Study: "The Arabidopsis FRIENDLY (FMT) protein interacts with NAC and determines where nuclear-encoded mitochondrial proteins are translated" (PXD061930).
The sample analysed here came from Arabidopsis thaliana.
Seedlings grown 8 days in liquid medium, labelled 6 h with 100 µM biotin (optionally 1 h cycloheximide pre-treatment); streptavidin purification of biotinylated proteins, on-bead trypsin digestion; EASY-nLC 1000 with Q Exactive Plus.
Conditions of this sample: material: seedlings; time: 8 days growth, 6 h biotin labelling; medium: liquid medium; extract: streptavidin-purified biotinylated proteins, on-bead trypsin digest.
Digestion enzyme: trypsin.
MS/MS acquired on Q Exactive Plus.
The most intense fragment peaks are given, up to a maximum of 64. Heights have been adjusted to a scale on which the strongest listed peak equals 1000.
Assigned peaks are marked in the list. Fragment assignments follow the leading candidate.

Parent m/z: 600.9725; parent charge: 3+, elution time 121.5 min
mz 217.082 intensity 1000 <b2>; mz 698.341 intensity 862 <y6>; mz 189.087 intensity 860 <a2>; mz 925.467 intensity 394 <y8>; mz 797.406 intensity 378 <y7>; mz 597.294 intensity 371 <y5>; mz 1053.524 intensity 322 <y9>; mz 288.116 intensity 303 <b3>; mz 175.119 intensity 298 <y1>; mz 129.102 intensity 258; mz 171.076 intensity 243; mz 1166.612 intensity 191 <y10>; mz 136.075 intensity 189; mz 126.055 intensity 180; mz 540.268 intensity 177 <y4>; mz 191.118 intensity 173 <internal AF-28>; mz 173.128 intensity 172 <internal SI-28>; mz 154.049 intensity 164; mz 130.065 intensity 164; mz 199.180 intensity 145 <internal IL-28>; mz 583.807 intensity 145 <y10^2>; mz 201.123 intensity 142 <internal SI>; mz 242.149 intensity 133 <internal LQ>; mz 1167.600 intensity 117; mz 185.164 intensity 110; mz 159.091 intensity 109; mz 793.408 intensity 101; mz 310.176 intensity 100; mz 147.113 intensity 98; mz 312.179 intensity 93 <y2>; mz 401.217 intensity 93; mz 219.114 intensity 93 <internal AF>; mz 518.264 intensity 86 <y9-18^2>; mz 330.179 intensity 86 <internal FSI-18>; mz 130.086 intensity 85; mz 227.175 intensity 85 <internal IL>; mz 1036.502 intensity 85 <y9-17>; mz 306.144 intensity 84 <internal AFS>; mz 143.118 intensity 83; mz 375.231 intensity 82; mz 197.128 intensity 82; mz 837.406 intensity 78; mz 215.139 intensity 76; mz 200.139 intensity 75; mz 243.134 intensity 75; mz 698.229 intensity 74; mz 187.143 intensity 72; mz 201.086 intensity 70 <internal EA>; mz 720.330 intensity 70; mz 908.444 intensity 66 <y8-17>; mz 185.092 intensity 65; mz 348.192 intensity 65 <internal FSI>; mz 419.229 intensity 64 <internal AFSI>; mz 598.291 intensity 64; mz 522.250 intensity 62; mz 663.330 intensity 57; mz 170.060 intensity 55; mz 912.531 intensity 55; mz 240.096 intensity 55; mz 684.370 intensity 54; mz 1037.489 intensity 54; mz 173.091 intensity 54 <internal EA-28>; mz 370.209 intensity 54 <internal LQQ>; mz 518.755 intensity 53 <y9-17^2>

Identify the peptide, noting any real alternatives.
SEAFSILQQVTGPMHR
Confidence: 0.99

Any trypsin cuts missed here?
None were missed.

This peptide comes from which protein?
Clustered mitochondria protein (FMT, F4J5S1), residues 1049 to 1064; the same sequence is also encoded elsewhere (other genes: 5).

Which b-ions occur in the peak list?
b2 and b3.